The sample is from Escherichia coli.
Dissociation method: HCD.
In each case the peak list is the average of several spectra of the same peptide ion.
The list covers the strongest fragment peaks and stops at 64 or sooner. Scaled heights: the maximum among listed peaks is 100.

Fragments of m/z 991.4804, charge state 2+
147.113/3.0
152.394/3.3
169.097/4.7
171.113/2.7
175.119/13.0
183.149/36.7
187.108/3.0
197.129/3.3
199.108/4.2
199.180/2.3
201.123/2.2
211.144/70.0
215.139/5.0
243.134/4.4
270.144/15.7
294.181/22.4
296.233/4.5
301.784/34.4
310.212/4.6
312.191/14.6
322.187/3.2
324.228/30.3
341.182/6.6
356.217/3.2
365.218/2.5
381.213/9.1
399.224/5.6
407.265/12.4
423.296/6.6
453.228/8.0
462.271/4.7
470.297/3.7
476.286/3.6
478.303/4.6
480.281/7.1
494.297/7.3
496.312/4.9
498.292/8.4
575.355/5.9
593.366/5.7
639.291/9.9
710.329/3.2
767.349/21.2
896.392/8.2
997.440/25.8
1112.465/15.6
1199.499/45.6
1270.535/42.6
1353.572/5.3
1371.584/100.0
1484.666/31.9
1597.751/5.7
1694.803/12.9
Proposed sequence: VSTPLITASDTEGAGEMFR
Reliability: secure
Modified residues: none; Formula: C84H136N22O31S; Theoretical neutral mass: 1980.9463 Da; Share of listed intensity explained: 83%; Cleavages seen: 16 of 18; Organism: Escherichia coli; Residues the ladder does not order: V1-S2, G15-E16
Fragment assignments: 169.10 -> b2-H2O, 171.11 -> TP-CO internal, 175.12 -> y1, 183.15 -> PL-CO internal, 187.11 -> b2, 197.13 -> IT-H2O internal, 199.11 -> TP internal, 211.14 -> PL internal, 215.14 -> IT internal, 270.14 -> b3-H2O, 294.18 -> TPL-H2O internal, 312.19 -> TPL internal, 322.19 -> y2, 324.23 -> PLI internal, 399.22 -> STPL internal, 453.23 -> y3, 470.30 -> a5, 480.28 -> b5-H2O, 496.31 -> PLITA internal, 498.29 -> b5, 593.37 -> b6-H2O, 639.29 -> y5, 710.33 -> y6, 767.35 -> y7, 896.39 -> y8, 997.44 -> y9, 1112.47 -> y10, 1199.50 -> y11, 1270.54 -> y12, 1353.57 -> y13-H2O, 1371.58 -> y13, 1484.67 -> y14, 1597.75 -> y15, 1694.80 -> y16